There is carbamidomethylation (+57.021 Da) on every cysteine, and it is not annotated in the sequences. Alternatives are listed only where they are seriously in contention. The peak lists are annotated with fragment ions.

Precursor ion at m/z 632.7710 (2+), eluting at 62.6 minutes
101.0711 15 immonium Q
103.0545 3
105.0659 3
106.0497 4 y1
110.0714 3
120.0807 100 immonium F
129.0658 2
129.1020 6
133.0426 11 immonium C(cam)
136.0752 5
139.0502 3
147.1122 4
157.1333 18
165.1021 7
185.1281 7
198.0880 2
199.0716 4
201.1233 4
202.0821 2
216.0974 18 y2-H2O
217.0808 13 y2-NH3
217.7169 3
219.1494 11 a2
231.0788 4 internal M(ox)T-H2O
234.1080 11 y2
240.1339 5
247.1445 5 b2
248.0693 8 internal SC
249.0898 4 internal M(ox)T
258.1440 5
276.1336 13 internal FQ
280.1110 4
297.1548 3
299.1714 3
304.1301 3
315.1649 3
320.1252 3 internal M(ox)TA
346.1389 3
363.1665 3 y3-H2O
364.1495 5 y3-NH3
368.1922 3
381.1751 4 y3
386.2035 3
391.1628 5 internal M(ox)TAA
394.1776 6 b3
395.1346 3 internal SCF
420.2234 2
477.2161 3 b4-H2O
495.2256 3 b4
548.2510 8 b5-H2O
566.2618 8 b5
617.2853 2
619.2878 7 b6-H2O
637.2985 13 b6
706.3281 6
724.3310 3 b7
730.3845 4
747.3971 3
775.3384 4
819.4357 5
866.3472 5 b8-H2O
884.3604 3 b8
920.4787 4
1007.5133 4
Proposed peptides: {"FVM(ox)TAASCFQS": 0.99}
Molecular formula: C54H81N13O18S2; Calculated monoisotopic mass: 1263.5264 Da; Mass error: +0.8 ppm; Bonds covered: 9 of 10; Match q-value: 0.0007; Source protein: Azurocidin (AZU1, P20160); Specificity: one end was not made by the enzyme; Order not fixed by the main ion series: F1-V2

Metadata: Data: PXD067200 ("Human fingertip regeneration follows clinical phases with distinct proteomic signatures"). The analysed material came from Homo sapiens. Experimental condition: material: wound fluid; clinical group: fingertip amputation wound; treatment: silicone finger cap. The peptides come from proteins digested with trypsin. Instrument | Q Exactive HF.